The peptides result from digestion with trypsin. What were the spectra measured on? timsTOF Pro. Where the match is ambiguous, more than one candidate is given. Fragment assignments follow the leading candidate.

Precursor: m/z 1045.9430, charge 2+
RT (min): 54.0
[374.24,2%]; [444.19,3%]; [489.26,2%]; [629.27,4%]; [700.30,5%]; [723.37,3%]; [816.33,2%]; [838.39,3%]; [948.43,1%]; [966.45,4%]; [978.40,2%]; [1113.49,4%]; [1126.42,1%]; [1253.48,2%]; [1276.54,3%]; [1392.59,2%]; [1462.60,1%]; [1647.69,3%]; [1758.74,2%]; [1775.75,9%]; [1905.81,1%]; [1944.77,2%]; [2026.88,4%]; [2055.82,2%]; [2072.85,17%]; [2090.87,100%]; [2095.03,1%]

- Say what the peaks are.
  y3 = 374.24; b3 = 444.19; y4 = 489.26; b5 = 629.27; b6 = 700.30; y6 = 723.37; y7 = 838.39; y9 = 966.45; b8 = 978.40; y10 = 1113.49; b11 = 1253.48; y11 = 1276.54; y13 = 1462.60; y15 = 1647.69; y16-NH3 = 1758.74; y16 = 1775.75; b17 = 1944.77; parent = 2090.87

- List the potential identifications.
  WEQGQADYM(+15.99)GADSFDNIK
Reliability: 99%
Lower-ranked matches: -

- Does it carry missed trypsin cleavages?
  No missed sites.

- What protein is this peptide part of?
  Glycogenin-1 (GYG1, P46976), residues 325 to 342.

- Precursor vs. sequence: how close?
  Theoretical m/z 1045.9416; mass error +1.3 ppm.

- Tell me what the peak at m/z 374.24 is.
  For m/z 374.24, the assignment is y3: the last 3 residues (NIK), charge 1+.